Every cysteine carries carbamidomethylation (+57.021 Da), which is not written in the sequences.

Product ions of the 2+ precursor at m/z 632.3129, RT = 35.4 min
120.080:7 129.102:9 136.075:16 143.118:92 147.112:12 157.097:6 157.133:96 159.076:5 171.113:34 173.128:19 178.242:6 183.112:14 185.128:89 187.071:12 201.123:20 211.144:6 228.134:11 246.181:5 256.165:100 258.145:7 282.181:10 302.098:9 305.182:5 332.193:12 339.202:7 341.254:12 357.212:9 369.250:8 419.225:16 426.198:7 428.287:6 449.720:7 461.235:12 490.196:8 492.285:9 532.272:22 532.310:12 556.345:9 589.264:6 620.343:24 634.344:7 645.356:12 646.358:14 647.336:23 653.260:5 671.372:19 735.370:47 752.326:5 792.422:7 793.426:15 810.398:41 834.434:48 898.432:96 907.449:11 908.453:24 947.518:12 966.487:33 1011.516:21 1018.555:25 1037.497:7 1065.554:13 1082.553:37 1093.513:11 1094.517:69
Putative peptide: AVGEDFLAENAK
ID confidence: 99%
Elemental formula: C55H86N14O20 | Calculated mass: 1262.6143 Da | Precursor mass error: -2.4 ppm | Intensity explained: 20% | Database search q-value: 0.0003 | Order not fixed by the main ion series: A1-V2, N10-A11
Explained peaks:
  143.12 a2
  171.11 b2
  532.27 y5
  201.12 y2-NH3
  645.36 y6
  147.11 y1
  332.19 y3
  461.24 y4
  1093.51 y10
  228.13 b3
  907.45 y8
  129.10 y1-H2O
  120.08 imm(F)
  792.42 y7

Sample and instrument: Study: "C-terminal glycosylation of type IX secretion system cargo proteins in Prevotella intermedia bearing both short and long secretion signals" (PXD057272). organism=Prevotella intermedia ATCC 25611 = DSM 20706. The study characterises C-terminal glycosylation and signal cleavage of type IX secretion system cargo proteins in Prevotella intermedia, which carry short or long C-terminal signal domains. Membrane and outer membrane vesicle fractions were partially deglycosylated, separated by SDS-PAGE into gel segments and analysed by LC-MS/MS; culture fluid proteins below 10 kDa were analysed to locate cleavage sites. Digestion of the proteins employed trypsin. Instrument used: Orbitrap Fusion Lumos. Fragmentation used: HCD.